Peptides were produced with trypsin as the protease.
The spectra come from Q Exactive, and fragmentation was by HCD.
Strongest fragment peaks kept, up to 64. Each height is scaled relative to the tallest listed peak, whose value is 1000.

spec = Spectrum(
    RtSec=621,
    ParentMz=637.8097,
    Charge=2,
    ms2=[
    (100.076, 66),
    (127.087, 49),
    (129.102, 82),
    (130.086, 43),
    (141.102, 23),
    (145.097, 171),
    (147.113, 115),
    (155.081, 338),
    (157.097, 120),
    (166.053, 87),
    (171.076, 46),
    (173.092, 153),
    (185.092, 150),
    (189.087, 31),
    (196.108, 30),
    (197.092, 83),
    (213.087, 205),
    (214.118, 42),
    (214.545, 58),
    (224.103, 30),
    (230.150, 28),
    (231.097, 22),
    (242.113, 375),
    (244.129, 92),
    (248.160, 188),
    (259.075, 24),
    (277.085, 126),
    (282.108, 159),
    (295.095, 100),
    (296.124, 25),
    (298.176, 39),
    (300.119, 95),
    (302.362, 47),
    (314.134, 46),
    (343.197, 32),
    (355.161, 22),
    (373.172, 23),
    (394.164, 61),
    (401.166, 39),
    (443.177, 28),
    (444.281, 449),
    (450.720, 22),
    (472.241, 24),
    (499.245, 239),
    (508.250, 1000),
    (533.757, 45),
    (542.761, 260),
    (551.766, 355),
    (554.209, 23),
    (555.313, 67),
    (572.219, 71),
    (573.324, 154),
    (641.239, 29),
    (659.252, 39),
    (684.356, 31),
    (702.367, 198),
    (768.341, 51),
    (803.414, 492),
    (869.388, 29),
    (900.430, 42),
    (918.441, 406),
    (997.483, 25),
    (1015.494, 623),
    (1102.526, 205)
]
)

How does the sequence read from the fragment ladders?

The neutral mass is 1273.605 Da for the 2+ precursor at m/z 637.8097.

y series | from C-terminus | start H2O + H+ (19.018):
y1 147.113: +128.095 = K
y2 248.160: +101.047 = T
y4 444.281: +196.121 = a mass that would fit P + V
y5 573.324: +129.043 = a gap consistent with E
y6 702.367: +129.043 = E
y7 803.414: +101.047 = T
y8 918.441: +115.027 = D
y9 1015.494: +97.053 = P
y10 1102.526: +87.032 = S
From the last y ion to the intact peptide (MH+): 172.09 = a mass that would fit A + T

So far the sequence reads [172.09]SPDTE[129.043][196.121]TK, with masses in place of the unread parts.

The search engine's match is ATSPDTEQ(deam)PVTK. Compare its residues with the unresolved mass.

172.09 = AT (calculated 172.085)
129.043 = Q(deam) (calculated 129.043)
196.121 = PV (calculated 196.121)
The whole peptide comes to 1273.604 Da, against 1273.605 measured.

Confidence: 0.99
Peak assignments:
* 508.250 = y9++
* 1015.494 = y9
* 803.414 = y7
* 444.281 = y4
* 918.441 = y8
* 242.113 = b3-H2O
* 551.766 = y10++
* 155.081 = b2-H2O
* 542.761 = y10-H2O++
* 499.245 = y9-H2O++
* 213.087 = internal PD
* 1102.526 = y10
* 702.367 = y6
* 248.160 = y2
* 145.097 = a2
* 282.108 = internal SPD-H2O
* 573.324 = y5
* 173.092 = b2
* 185.092 = internal SP
* 157.097 = internal SP-CO
* 147.113 = y1
* 300.119 = internal SPD
* 129.102 = y1-H2O
* 572.219 = internal PDTEQ(deam)
* 555.313 = y5-H2O
* 171.076 = internal TS-H2O
* 314.134 = internal PDT
* 130.086 = y1-NH3
* 900.430 = y8-H2O
* 298.176 = internal PVT
* 401.166 = internal TSPD
* 684.356 = y6-H2O
* 189.087 = internal TS
* 230.150 = y2-H2O
* 443.177 = internal PDTE
* 997.483 = y9-H2O
* 296.124 = internal PDT-H2O
* 450.720 = y8-H2O++
* 231.097 = internal TE